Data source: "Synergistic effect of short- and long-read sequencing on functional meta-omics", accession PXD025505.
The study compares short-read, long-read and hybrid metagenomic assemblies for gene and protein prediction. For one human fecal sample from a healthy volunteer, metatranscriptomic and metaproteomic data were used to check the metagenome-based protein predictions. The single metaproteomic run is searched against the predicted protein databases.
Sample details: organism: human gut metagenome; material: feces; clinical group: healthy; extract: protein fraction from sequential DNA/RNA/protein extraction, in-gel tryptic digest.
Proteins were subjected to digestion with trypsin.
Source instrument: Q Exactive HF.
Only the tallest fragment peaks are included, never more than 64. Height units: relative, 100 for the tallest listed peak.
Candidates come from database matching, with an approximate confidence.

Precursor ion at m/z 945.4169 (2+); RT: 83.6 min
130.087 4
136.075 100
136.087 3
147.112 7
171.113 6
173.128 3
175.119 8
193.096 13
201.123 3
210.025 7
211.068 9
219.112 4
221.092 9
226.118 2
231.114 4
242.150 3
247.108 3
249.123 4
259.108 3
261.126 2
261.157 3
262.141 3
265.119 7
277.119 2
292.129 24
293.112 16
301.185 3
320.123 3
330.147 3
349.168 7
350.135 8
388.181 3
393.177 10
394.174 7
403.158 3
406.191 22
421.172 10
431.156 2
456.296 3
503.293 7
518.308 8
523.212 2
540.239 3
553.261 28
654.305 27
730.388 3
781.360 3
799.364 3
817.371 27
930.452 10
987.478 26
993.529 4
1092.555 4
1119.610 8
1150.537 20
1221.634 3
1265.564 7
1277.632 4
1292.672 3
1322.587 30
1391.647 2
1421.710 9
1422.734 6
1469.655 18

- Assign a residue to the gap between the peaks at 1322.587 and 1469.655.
  Measured gap 147.068 versus residue mass 147.068: a match to phenylalanine (F).

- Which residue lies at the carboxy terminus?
  Lysine, i.e. K.

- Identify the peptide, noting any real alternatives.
  AGYEFGDYGLYTFGSDK
Confidence in the match: 99%

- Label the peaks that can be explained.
  130.09 is y1-NH3, 136.08 is immonium Y, 147.11 is y1, 171.11 is internal GL, 193.10 is internal GY-CO, 221.09 is internal GY, 231.11 is internal TF-H2O, 247.11 is internal YT-H2O, 249.12 is internal TF, 259.11 is internal EF-H2O, 262.14 is y2, 265.12 is internal YT, 277.12 is internal EF, 292.13 is b3, 293.11 is internal YE, 320.12 is internal FGD, 349.17 is y3, 350.14 is internal GYE, 388.18 is y4-H2O, 393.18 is a4, 403.16 is b4-H2O, 406.19 is y4, 421.17 is b4, 553.26 is y5, 654.31 is y6, 799.36 is y7-H2O, 817.37 is y7, 930.45 is y8, 987.48 is y9, 1150.54 is y10, 1265.56 is y11, 1322.59 is y12, 1469.66 is y13

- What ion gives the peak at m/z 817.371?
  The signal at m/z 817.371 is annotated y7: the last 7 residues (YTFGSDK), charge 1+.

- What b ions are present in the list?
  b3 and b4.

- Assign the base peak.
  m/z 136.075: immonium Y, the immonium ion of tyrosine.